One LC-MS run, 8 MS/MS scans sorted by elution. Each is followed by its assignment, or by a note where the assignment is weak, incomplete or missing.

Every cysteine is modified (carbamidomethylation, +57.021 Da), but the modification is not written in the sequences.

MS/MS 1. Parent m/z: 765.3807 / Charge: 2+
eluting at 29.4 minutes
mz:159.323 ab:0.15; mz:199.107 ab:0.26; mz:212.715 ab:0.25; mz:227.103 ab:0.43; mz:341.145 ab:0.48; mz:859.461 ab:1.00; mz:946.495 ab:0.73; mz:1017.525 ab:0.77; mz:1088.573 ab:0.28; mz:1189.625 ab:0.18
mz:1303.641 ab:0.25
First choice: PENTAASPASQTLSR
Confidence: fairly high, 90%
Error: -0.9 ppm
Annotated peaks: 859.46 is y8, 946.50 is y9, 1017.53 is y10, 1088.57 is y11, 1189.63 is y12, 1303.64 is y13, 227.10 is b2, 341.15 is b3, 199.11 is a2

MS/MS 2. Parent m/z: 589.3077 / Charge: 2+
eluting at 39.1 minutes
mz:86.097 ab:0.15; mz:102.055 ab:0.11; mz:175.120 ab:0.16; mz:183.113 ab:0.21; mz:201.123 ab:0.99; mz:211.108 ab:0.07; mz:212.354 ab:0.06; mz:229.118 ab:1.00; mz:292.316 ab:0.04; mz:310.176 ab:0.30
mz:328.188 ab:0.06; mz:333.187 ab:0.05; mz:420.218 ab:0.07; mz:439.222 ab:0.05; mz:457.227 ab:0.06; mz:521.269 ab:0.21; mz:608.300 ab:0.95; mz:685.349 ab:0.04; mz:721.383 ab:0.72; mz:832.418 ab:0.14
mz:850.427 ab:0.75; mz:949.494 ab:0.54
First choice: EVVELSTSSAR
Confidence: high, 99%
Error: +1.9 ppm
Annotated peaks: 175.12 is y1, 333.19 is y3, 420.22 is y4, 521.27 is y5, 608.30 is y6, 721.38 is y7, 850.43 is y8, 949.49 is y9, 229.12 is b2, 328.19 is b3, 457.23 is b4, 832.42 is y8-H2O, 211.11 is b2-H2O, 310.18 is b3-H2O, 439.22 is b4-H2O, 102.06 is a1, 201.12 is a2, 86.10 is imm. L/I

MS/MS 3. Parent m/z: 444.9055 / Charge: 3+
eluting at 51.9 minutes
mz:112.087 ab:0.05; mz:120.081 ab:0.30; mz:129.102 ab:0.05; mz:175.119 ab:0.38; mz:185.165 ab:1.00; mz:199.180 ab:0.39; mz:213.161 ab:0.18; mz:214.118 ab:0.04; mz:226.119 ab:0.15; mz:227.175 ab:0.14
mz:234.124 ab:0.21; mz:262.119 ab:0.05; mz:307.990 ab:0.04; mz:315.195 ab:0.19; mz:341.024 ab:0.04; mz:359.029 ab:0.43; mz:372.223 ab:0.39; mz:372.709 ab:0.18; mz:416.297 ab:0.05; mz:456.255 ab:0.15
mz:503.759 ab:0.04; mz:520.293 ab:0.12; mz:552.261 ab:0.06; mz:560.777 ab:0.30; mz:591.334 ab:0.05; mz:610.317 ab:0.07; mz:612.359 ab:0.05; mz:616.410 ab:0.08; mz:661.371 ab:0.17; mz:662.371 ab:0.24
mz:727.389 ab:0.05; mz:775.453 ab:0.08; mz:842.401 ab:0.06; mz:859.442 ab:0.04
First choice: LVNFDDANLRR
Confidence: high, 99%
Error: +0.1 ppm
Annotated peaks: 175.12 is y1, 315.20 is y5(2+), 372.71 is y6(2+), 859.44 is y7, 503.76 is y8(2+), 560.78 is y9(2+), 610.32 is y10(2+), 213.16 is b2, 612.36 is y5-NH3, 727.39 is y6-NH3, 842.40 is y7-NH3, 552.26 is y9-NH3(2+), 456.26 is b4-H2O, 185.17 is a2, 214.12 is internal-VN, 234.12 is internal-NF-CO, 262.12 is internal-NF, 112.09 is imm. R-NH3, 120.08 is imm. F

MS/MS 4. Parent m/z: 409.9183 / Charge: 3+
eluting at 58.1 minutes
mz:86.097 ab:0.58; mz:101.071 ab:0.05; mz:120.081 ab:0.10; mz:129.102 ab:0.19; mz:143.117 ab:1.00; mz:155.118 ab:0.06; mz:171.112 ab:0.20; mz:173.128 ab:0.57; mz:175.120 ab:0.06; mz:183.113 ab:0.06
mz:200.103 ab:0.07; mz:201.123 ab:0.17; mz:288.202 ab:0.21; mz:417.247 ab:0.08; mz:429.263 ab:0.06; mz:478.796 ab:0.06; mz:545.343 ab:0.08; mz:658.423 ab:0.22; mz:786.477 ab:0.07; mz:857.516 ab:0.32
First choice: GLTVAQLKELR
Confidence: high, 99%
Error: -1.3 ppm
Annotated peaks: 175.12 is y1, 288.20 is y2, 417.25 is y3, 545.34 is y4, 658.42 is y5, 786.48 is y6, 857.52 is y7, 429.26 is y7(2+), 478.80 is y8(2+), 171.11 is b2, 143.12 is a2, 173.13 is internal-TV-CO, 183.11 is internal-TV-H2O, 200.10 is internal-AQ, 201.12 is internal-TV, 86.10 is imm. L/I, 101.07 is imm. Q

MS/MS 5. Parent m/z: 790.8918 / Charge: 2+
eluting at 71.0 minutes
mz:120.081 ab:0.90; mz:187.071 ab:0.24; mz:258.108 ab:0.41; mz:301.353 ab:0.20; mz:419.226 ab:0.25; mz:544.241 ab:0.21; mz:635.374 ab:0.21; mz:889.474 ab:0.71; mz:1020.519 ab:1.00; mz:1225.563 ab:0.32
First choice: QADFVMASQALGQSK
Confidence: low, 60%
Next best: other (low, 40%)
Annotated peaks: 419.23 is y4, 889.47 is y9, 1020.52 is y10, 544.24 is b5-NH3, 187.07 is internal-AD, 120.08 is imm. F

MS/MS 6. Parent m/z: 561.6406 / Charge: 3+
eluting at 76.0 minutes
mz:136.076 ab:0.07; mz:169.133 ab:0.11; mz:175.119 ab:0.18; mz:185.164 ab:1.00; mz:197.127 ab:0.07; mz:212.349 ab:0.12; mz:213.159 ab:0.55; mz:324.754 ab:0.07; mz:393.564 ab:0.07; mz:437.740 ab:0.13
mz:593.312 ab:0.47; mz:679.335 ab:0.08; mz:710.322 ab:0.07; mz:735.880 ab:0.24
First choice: VLIGDPVDVSDLRER
Confidence: fairly high, 90%
Error: +0.0 ppm
Annotated peaks: 175.12 is y1, 437.74 is y7(2+), 593.31 is y10(2+), 679.34 is y12(2+), 735.88 is y13(2+), 213.16 is b2, 185.16 is a2, 169.13 is internal-PV-CO, 197.13 is internal-PV

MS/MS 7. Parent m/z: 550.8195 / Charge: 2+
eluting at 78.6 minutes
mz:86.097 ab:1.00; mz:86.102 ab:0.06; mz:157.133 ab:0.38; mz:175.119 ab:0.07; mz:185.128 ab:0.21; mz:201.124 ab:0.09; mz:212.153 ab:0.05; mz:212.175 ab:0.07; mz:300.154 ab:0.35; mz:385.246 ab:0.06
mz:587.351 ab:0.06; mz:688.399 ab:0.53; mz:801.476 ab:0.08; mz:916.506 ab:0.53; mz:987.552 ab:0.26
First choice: IADITEVLAR
Confidence: high, 99%
Error: +0.7 ppm
Annotated peaks: 175.12 is y1, 587.35 is y5, 688.40 is y6, 801.48 is y7, 916.51 is y8, 987.55 is y9, 185.13 is b2, 300.15 is b3, 157.13 is a2, 86.10 is imm. L/I

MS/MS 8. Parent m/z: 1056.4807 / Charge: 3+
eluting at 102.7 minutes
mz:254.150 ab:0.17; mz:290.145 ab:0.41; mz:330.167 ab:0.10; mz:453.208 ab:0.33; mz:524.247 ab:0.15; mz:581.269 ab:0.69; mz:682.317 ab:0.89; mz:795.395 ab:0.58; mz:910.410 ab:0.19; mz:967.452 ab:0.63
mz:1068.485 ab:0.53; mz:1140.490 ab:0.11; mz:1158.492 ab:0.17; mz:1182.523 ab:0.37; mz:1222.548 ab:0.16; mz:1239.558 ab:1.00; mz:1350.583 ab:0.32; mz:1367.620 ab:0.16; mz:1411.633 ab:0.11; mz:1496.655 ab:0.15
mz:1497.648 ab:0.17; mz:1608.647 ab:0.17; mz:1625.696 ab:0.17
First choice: VVSQSEYDSYLASLEEQGNTGDITGAYDR
Confidence: high, 99%
Error: -0.4 ppm
Annotated peaks: 290.15 is y2, 453.21 is y3, 524.25 is y4, 581.27 is y5, 682.32 is y6, 795.40 is y7, 910.41 is y8, 967.45 is y9, 1068.49 is y10, 1182.52 is y11, 1239.56 is y12, 1367.62 is y13, 1496.66 is y14, 1625.70 is y15, 1158.49 is b10, 1222.55 is y12-NH3, 1350.58 is y13-NH3, 1608.65 is y15-NH3, 1140.49 is b10-H2O, 1411.63 is b13-H2O, 330.17 is internal-SLE, 1497.65 is y14 13C

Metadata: In terms of species, the sample is from Microbacterium sp. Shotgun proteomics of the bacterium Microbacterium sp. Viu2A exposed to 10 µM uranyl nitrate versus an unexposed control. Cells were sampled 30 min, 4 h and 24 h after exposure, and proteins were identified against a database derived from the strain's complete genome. Protein digestion was performed with trypsin. The measurements were made on Q Exactive HF.